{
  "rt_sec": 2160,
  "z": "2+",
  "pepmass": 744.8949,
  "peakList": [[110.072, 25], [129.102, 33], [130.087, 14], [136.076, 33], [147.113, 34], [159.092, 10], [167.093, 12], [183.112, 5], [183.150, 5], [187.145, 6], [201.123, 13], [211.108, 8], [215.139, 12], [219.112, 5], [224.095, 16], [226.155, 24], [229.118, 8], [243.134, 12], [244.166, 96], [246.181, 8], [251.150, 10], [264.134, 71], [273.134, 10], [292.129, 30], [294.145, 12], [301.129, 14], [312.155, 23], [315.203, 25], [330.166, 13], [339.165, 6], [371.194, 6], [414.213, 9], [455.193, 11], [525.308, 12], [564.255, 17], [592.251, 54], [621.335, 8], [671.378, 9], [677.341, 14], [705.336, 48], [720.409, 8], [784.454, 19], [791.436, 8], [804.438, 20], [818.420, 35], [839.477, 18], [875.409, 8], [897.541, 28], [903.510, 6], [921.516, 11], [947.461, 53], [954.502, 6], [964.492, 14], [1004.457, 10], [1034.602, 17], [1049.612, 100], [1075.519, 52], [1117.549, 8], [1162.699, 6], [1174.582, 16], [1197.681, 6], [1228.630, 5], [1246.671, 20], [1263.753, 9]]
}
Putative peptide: [+57.0215]-AYYHLLEQVAPK
Match confidence: moderate, 75%
Annotated peaks:
imm H	110.072
y1-H2O+	129.102
y1-NH3+	130.087
imm Y	136.076
y1+	147.113
internal-LE-CO	215.139
y2-H2O+	226.155
internal-LE	243.134
y2+	244.166
internal-HL	251.150
a2+	264.134
internal-YH-CO	273.134
b2+	292.129
internal-YH	301.129
y3+	315.203
internal-LEQ	371.194
internal-YHL	414.213
b3+	455.193
y5-NH3+	525.308
a4+	564.255
b4+	592.251
y6+	671.378
a5+	677.341
b5+	705.336
y7+	784.454
b6+	818.420
y8+	897.541
b7+	947.461
y9+	1034.602
b8+	1075.519
b9+	1174.582

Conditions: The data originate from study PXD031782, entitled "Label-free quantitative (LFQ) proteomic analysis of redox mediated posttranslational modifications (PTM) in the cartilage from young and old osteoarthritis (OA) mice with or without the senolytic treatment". The sample was prepared from Mus musculus. Sample details: strain: C57BL/6; material: knee joint cartilage; health: osteoarthritis (anterior cruciate ligament transection). Enzyme: trypsin. The experiment used Q Exactive HF as its mass spectrometer.